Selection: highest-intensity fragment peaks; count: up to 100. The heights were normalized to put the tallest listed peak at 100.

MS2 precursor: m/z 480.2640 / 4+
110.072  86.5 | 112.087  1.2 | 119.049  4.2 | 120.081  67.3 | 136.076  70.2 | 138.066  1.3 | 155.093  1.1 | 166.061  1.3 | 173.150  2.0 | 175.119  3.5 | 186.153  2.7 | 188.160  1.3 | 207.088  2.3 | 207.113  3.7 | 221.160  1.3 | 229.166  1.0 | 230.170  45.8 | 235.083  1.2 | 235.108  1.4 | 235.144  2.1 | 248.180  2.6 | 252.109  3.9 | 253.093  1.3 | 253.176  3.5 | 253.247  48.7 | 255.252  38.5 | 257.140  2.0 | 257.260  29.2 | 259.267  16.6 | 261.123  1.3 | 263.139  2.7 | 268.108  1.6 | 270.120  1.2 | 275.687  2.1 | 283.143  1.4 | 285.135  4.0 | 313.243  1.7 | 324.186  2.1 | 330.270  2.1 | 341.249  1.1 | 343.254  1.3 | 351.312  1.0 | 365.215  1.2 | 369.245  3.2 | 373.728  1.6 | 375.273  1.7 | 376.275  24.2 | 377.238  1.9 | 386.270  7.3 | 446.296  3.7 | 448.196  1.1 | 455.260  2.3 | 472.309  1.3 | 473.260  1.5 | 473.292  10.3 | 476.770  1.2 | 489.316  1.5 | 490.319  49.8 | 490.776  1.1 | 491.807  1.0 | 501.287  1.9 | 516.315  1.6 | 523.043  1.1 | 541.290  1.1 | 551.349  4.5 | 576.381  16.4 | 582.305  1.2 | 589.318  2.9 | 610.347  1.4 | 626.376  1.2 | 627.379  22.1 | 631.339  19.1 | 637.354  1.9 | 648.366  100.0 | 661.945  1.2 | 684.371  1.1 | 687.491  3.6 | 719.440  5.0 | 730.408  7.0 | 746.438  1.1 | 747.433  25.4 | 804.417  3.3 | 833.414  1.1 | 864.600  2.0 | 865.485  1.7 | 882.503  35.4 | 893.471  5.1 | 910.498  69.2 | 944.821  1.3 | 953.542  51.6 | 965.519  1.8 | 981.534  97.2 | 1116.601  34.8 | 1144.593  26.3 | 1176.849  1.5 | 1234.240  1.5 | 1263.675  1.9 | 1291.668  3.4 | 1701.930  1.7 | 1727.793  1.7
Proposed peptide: [+229.1629]-RFDVYAYFHNK[+229.1629] (confidence 0.99)
PTMs: a TMT 6/10/11-plex tag on the N-terminus and a TMT 6/10/11-plex tag on K11 | Chemical formula: C86[13C]8H134N20[15N]2O21 | Backbone bonds with an ion: 9 of 10 | Observed mass: 1917.027 Da
Explained peaks: 376.275 is y1 | 490.319 is y2 | 627.379 is y3 | 386.270 is b1 | 648.366 is b3 | 747.433 is b4 | 910.498 is b5 | 981.534 is b6 | 1144.593 is b7 | 1291.668 is b8 | 472.309 is y2-18 | 473.292 is y2-17 | 610.347 is y3-17 | 516.315 is b2-17 | 631.339 is b3-17 | 730.408 is b4-17 | 365.215 is b4-18^2+ | 893.471 is b5-17 | 719.440 is a4 | 882.503 is a5 | 953.542 is a6 | 1116.601 is a7 | 1263.675 is a8 | 207.113 is YA-28 internal | 235.108 is YA internal | 235.144 is VY-28 internal | 252.109 is HN internal | 257.140 is FH-28 internal | 263.139 is VY internal | 285.135 is FH internal | 448.196 is YFH internal | 110.072 is imm(H) | 112.087 is imm(R-17) | 120.081 is imm(F) | 136.076 is imm(Y) | 230.170 is whole tag

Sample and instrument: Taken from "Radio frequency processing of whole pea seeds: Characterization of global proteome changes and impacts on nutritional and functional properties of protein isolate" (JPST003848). The sample under study is from Lathyrus oleraceus subsp. oleraceus. The protease used was trypsin. Acquired on Q Exactive.